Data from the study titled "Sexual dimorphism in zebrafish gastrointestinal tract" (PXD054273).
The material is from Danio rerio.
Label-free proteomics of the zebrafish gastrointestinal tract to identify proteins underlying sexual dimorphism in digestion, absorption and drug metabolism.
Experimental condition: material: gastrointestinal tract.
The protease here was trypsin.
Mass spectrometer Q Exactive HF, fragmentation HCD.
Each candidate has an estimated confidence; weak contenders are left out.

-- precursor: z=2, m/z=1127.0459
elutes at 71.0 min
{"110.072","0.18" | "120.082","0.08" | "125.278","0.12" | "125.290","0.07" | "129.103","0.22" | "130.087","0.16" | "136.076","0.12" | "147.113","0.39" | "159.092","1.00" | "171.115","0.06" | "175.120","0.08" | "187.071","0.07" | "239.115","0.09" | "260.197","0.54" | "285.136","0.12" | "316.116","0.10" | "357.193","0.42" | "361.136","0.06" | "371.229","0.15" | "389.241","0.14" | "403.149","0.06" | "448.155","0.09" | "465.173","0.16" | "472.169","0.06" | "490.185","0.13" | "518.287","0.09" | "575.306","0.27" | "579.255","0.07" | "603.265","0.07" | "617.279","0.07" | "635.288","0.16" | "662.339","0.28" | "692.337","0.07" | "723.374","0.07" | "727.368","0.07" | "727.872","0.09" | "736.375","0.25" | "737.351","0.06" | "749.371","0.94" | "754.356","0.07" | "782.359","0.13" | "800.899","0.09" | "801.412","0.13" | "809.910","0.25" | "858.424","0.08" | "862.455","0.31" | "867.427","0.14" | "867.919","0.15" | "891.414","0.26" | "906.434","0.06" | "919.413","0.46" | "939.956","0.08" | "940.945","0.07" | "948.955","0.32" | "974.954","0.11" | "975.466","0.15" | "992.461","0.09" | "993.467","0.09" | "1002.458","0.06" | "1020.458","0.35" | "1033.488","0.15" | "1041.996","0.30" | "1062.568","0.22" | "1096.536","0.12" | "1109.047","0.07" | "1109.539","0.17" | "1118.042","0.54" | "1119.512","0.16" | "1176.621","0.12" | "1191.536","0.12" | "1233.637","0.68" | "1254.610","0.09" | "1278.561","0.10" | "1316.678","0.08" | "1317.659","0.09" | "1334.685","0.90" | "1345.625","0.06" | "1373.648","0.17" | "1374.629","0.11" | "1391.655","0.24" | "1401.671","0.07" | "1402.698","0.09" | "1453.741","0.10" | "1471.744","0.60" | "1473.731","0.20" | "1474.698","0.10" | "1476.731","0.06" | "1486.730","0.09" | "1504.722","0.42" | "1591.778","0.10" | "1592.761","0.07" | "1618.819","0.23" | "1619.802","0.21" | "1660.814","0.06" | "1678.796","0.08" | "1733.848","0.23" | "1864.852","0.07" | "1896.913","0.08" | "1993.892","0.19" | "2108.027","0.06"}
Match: GLWYDFHTGNSLISSGEEIK
Assignment confidence: 99%
Mods: none | Calculated mass: 2252.0750 Da | Mass error: +1.0 ppm | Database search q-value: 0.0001 | Source protein: Lysosomal alpha-glucosidase isoform X1 (gaa2, A0A8M3AXU8) | Location: 802-821 | Species: Danio rerio | Observed mass: 2252.077 Da | Order taken from the database: G1-L2
Fragment annotation:
W immonium: 159.09
y7: 749.37
y13: 1334.69
y12: 1233.64
y14: 1471.74
p-H2O^2: 1118.04
y2: 260.20
b7: 919.41
b3: 357.19
b13: 1504.72
y1: 147.11
b8: 1020.46
y17^2: 948.96
y8: 862.46
y18^2: 1042.00
y6: 662.34
y5: 575.31
a7: 891.41
y15^2: 809.91
y14^2: 736.38
b12: 1391.66
y15: 1618.82
y16: 1733.85
y1-H2O: 129.10
y10: 1062.57
b18: 1993.89
H immonium: 110.07
b12-H2O: 1373.65
b5: 635.29
y1-NH3: 130.09
y3-H2O: 371.23
y18-NH3^2: 1033.49
y3: 389.24
y16^2: 867.43
b6: 782.36
y11: 1176.62
b10: 1191.54
Y immonium: 136.08
internal-FH: 285.14
b12-NH3: 1374.63
b14: 1591.78
y14-H2O: 1453.74
b11: 1278.56
internal-GEE: 316.12
internal-HT: 239.12
y15-H2O^2: 800.90
a8 iso1: 993.47
y14-NH3^2: 727.87
a8: 992.46
y4: 518.29
b13-H2O: 1486.73
y13-NH3: 1317.66
y13-H2O: 1316.68
y17: 1896.91
F immonium: 120.08
y16-H2O^2: 858.42
y17-H2O^2: 939.96
b15: 1678.80
y14-H2O^2: 727.37
b5-H2O: 617.28
internal-GE: 187.07
b17: 1864.85
a6: 754.36
internal-SGEE: 403.15
internal-SSGE: 361.14
b2: 171.12
b8-H2O: 1002.46
a13: 1476.73